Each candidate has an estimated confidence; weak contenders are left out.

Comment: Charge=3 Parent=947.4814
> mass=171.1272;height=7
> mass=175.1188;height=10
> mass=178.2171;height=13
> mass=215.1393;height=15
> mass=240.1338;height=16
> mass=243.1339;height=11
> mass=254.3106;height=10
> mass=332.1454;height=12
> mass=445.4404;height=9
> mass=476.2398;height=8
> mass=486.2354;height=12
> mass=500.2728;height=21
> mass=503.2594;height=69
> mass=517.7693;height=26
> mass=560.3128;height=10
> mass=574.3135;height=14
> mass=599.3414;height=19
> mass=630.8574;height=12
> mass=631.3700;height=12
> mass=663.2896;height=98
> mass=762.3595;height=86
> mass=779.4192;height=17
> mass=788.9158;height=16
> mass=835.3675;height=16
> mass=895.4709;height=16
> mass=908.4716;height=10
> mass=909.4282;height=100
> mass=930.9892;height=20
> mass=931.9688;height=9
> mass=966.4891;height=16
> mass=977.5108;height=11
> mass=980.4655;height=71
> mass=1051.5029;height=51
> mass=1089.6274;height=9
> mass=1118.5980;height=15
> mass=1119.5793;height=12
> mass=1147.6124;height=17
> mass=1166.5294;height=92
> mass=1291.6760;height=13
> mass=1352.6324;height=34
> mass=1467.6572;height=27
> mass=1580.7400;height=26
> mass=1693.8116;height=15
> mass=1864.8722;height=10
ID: LEKEVGSPHGIILDSVDAAFVC(+57.02)PGSSR, secure
Modified residues: carbamidomethylation on C22
Chemical formula: C123H198N34O41S
Monoisotopic mass: 2839.4174 Da
Mass error: +1.7 ppm
Backbone bonds with an ion: 17 of 26
Observed mass: 2839.422 Da
Residues the ladder does not order: L1-E2, K3-E4, G6-H9, S15-V16, P23-S26
Assignments: 175.12 y1; 215.14 a2; 243.13 b2; 332.15 y6(2+); 486.24 y5-NH3; 500.27 b4; 503.26 y5; 517.77 b10(2+); 574.31 b11(2+); 599.34 b5; 630.86 b12(2+); 663.29 y6; 762.36 y7; 779.42 b15-H2O(2+); 895.47 b17(2+); 909.43 y8; 930.99 b18(2+); 977.51 b9; 980.47 y9; 1051.50 y10; 1147.61 b11; 1166.53 y11; 1352.63 y13; 1467.66 y14; 1580.74 y15; 1693.81 y16

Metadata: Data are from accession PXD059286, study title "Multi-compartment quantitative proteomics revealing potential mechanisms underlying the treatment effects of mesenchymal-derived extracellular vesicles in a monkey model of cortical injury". Sample from Macaca mulatta. Recorded for this sample: material: depleted plasma; health: cortical injury of primary motor cortex; time: 14 days after injury (before second infusion). The digestion used trypsin. Run on Orbitrap Fusion Lumos, fragmented with HCD.